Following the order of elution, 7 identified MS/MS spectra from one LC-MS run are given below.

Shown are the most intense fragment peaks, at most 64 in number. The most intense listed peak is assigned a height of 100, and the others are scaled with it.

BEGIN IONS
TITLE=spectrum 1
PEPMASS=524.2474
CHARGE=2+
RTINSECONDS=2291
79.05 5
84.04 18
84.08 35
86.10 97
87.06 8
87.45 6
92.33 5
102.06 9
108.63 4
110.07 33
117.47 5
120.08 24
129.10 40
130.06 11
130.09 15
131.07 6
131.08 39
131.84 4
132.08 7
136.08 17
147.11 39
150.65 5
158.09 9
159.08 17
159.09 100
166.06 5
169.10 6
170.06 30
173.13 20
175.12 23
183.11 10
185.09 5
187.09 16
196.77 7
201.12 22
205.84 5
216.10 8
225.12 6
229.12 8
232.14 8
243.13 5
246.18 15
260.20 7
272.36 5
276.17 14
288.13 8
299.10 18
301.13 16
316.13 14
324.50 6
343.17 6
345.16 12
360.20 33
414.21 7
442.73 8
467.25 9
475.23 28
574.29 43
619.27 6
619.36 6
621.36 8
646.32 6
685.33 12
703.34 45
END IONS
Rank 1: SAWEVDQGR
P(correct): 99%
Bond coverage: 7 of 8
Fragment assignments: 175.12 = y(1)+ +R; 232.14 = y(2)+ +G; 360.20 = y(3)+ +Q; 475.23 = y(4)+ +D; 574.29 = y(5)+ +V; 703.34 = y(6)+ +E; 159.08 = b(2)+ +SA; 345.16 = b(3)+ +W; 158.09 = y(1)-NH3+; 343.17 = y(3)-NH3+; 685.33 = y(6)-H2O+; 131.08 = a(2)+; 84.04 = E-H2O immonium; 102.06 = E immonium; 159.09 = W immonium

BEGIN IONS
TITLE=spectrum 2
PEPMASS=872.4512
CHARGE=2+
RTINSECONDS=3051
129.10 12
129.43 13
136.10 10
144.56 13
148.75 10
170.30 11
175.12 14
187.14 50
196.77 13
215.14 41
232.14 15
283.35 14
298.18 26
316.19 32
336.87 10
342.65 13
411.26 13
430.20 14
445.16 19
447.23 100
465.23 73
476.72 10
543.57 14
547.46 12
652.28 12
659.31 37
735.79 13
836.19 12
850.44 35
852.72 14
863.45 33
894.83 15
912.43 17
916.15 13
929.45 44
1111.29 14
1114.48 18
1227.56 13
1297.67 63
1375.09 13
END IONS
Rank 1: TITIALSDGGRPDNTGR
P(correct): 90%
Bond coverage: 7 of 16 | Source protein: Alanine--tRNA ligase (AARS, A0A8C4ETP0) | Protein positions: 340-356
Fragment assignments: 175.12 = y(1)+ +R; 232.14 = y(2)+ +G; 447.23 = y(4)+ +NT; 659.31 = y(6)+ +PD; 929.45 = y(9)+ +GGR; 465.23 = y(9)++; 215.14 = b(2)+ +TI; 316.19 = b(3)+ +T; 1297.67 = b(13)+; 430.20 = y(4)-NH3+; 912.43 = y(9)-NH3+; 1114.48 = y(11)-NH3+; 1227.56 = y(12)-NH3+; 298.18 = b(3)-H2O+; 411.26 = b(4)-H2O+; 187.14 = a(2)+; 863.45 = precursor-H2O++

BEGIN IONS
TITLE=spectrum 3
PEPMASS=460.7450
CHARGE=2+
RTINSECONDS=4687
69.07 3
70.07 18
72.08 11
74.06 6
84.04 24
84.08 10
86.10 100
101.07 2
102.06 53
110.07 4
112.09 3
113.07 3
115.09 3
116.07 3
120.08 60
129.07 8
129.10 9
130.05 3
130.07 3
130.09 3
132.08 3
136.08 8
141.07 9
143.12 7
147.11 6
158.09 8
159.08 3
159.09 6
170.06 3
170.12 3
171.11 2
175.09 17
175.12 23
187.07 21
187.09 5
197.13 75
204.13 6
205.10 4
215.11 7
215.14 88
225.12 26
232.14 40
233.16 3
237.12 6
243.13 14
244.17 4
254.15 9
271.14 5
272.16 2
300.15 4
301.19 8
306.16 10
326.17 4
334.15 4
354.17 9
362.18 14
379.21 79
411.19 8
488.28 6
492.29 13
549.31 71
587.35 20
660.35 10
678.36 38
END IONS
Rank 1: ELEGIFGR
P(correct): 99%
Bond coverage: 6 of 7
Fragment assignments: 175.12 = y(1)+ +R; 232.14 = y(2)+ +G; 379.21 = y(3)+ +F; 492.29 = y(4)+ +I; 549.31 = y(5)+ +G; 678.36 = y(6)+ +E; 243.13 = b(2)+ +EL; 158.09 = y(1)-NH3+; 215.11 = y(2)-NH3+; 362.18 = y(3)-NH3+; 660.35 = y(6)-H2O+; 225.12 = b(2)-H2O+; 354.17 = b(3)-H2O+; 411.19 = b(4)-H2O+; 102.06 = a(1)+; 215.14 = a(2)+; 143.12 = internal GI-CO; 159.08 = internal EG-CO; 171.11 = internal GI; 187.07 = internal EG; 205.10 = internal FG; 300.15 = internal LEG; 84.04 = E-H2O immonium; 86.10 = L/I immonium; 112.09 = R-NH3 immonium; 120.08 = F immonium

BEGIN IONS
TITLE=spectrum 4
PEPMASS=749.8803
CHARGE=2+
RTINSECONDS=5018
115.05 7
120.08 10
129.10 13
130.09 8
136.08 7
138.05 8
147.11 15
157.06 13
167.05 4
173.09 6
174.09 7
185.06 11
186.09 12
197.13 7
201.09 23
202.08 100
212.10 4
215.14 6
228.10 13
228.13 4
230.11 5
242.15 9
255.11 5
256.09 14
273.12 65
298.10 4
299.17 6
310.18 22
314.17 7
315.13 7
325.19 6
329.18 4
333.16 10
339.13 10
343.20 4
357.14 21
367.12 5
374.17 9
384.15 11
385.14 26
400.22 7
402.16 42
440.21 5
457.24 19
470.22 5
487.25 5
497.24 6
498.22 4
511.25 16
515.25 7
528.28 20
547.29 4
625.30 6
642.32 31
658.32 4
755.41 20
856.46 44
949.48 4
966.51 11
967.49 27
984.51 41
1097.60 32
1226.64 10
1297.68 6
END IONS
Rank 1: SNAEIQTINAFYK
P(correct): 99%
Bond coverage: 11 of 12 | Source protein: Annexin (anxa4, A0A8C4E9A3) | Protein positions: 126-138
Fragment assignments: 147.11 = y(1)+ +K; 310.18 = y(2)+ +Y; 457.24 = y(3)+ +F; 528.28 = y(4)+ +A; 642.32 = y(5)+ +N; 755.41 = y(6)+ +I; 856.46 = y(7)+ +T; 984.51 = y(8)+ +Q; 1097.60 = y(9)+ +I; 1226.64 = y(10)+ +E; 1297.68 = y(11)+ +A; 202.08 = b(2)+ +SN; 273.12 = b(3)+ +A; 402.16 = b(4)+ +E; 515.25 = b(5)+ +I; 129.10 = y(1)-H2O+; 130.09 = y(1)-NH3+; 440.21 = y(3)-NH3+; 511.25 = y(4)-NH3+; 966.51 = y(8)-H2O+; 967.49 = y(8)-NH3+; 185.06 = b(2)-NH3+; 255.11 = b(3)-H2O+; 256.09 = b(3)-NH3+; 384.15 = b(4)-H2O+; 385.14 = b(4)-NH3+; 497.24 = b(5)-H2O+; 498.22 = b(5)-NH3+; 625.30 = b(6)-H2O+; 174.09 = a(2)+; 374.17 = a(4)+; 487.25 = a(5)+; 173.09 = internal AE-CO; 186.09 = internal NA; 197.13 = internal TI-H2O; 201.09 = internal AE; 212.10 = internal QT-H2O; 215.14 = internal TI; 228.13 = internal IN; 230.11 = internal QT; 242.15 = internal IQ; 299.17 = internal INA; 314.17 = internal AEI; 315.13 = internal NAE; 325.19 = internal IQT-H2O; 329.18 = internal TIN; 333.16 = internal NAF; 343.20 = internal IQT; 400.22 = internal TINA; 120.08 = F immonium; 136.08 = Y immonium

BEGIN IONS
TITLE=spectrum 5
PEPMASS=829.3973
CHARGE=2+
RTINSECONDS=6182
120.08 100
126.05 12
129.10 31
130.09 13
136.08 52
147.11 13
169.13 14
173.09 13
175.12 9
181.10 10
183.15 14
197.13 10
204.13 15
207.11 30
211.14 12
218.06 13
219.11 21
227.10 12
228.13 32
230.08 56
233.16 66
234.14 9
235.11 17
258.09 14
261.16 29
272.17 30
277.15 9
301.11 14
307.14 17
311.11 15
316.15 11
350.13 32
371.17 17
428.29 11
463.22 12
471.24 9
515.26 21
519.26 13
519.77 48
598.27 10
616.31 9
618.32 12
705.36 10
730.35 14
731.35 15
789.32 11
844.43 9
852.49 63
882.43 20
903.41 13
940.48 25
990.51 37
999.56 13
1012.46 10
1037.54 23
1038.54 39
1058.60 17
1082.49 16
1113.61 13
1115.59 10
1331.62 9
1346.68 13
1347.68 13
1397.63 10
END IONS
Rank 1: FISDIANDALQYC(+57.02)K
P(correct): 90%
Bond coverage: 6 of 13 | Source protein: Transcription initiation factor TFIID subunit 10 (taf10, A0A8C4E9B2) | Protein positions: 130-143
Fragment assignments: 147.11 = y(1)+ +K; 307.14 = y(2)+ +C(+57.02); 598.27 = y(4)+ +QY; 1082.49 = y(9)+; 1397.63 = y(12)+ +SDI; 261.16 = b(2)+ +FI; 463.22 = b(4)+ +SD; 129.10 = y(1)-H2O+; 130.09 = y(1)-NH3+; 233.16 = a(2)+; 301.11 = internal AND; 316.15 = internal ISD; 120.08 = F immonium; 136.08 = Y immonium

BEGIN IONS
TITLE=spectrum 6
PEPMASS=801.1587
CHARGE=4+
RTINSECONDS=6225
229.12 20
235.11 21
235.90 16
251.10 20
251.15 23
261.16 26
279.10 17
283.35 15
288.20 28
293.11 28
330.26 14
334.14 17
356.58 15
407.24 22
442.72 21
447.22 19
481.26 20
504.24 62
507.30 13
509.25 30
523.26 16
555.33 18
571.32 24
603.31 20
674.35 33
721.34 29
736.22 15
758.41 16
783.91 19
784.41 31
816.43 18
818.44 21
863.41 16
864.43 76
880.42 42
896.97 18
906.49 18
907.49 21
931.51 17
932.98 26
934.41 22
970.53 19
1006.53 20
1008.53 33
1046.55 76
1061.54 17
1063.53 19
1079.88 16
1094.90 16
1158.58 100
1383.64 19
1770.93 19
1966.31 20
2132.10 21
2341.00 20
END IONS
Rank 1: KVFTLDNLDYEAEVGVIHPGGTTAAVGGADGK
P(correct): 90%
Bond coverage: 8 of 31 | Source protein: WD repeat-containing protein 1 (WDR1, E6ZG03) | Protein positions: 443-474
Fragment assignments: 447.22 = y(5)+; 504.24 = y(6)+ +G; 603.31 = y(7)+ +V; 674.35 = y(8)+ +A; 1158.58 = y(14)+; 896.97 = y(20)++; 818.44 = b(7)+; 1046.55 = b(9)+ +LD; 407.24 = internal GVIH

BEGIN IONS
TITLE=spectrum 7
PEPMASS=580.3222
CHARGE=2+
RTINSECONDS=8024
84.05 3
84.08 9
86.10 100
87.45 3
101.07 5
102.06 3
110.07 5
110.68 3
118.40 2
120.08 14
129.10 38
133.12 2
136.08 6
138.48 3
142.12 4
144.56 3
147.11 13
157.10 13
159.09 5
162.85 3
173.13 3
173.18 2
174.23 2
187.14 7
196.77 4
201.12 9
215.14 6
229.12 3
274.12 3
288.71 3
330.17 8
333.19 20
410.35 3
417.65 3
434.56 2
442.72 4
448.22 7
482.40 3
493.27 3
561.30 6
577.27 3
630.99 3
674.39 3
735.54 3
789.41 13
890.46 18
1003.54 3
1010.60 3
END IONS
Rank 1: GVITDILDWK
P(correct): 99%
Bond coverage: 8 of 9 | Source protein: acetyl-CoA carboxylase (acacb, A0A8C4GYV9) | Protein positions: 2285-2294
Fragment assignments: 147.11 = y(1)+ +K; 333.19 = y(2)+ +W; 448.22 = y(3)+ +D; 561.30 = y(4)+ +L; 674.39 = y(5)+ +I; 789.41 = y(6)+ +D; 890.46 = y(7)+ +T; 1003.54 = y(8)+ +I; 157.10 = b(2)+ +GV; 493.27 = y(8)-H2O++; 129.10 = a(2)+; 187.14 = internal IT-CO; 201.12 = internal DI-CO; 215.14 = internal IT; 229.12 = internal DI; 330.17 = internal ITD; 84.08 = K-NH3 immonium; 86.10 = L/I immonium; 159.09 = W immonium

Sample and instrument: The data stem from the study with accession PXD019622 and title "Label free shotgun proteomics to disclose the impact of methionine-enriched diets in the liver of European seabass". The sample comes from Dicentrarchus labrax. Sample conditions: material: liver; time: 85 days of feeding. Peptides were generated by digestion with trypsin. Recorded on Q Exactive.